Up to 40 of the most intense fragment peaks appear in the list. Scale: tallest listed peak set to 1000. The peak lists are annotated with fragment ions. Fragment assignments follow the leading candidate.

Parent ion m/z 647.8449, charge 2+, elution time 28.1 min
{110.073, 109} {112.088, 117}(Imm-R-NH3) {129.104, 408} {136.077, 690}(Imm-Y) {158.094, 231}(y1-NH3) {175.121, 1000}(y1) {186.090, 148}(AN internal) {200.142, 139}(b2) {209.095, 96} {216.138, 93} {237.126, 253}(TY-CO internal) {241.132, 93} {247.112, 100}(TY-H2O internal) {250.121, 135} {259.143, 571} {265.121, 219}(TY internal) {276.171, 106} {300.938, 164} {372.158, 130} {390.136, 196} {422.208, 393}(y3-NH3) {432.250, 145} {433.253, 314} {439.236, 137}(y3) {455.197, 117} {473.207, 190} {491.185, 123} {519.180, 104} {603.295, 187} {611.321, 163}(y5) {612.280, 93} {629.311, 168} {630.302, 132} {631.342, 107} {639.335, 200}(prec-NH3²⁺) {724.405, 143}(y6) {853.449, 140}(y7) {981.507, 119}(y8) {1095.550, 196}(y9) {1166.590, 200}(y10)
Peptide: KANQEITATYR
How sure: highly likely, 90%
Mods: none
Bonds covered: 8 of 10
Observed mass: 1293.675 Da
Residues whose order the peaks leave open: T7-A8, T9-Y10

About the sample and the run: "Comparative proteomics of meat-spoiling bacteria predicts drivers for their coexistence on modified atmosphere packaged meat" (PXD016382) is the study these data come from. Recorded for this sample: material: bacterial cells; medium: meat simulation medium; time: exponential growth phase. Protease for the digest: trypsin. Tandem mass spectra were obtained on Q Exactive HF-X by means of HCD fragmentation.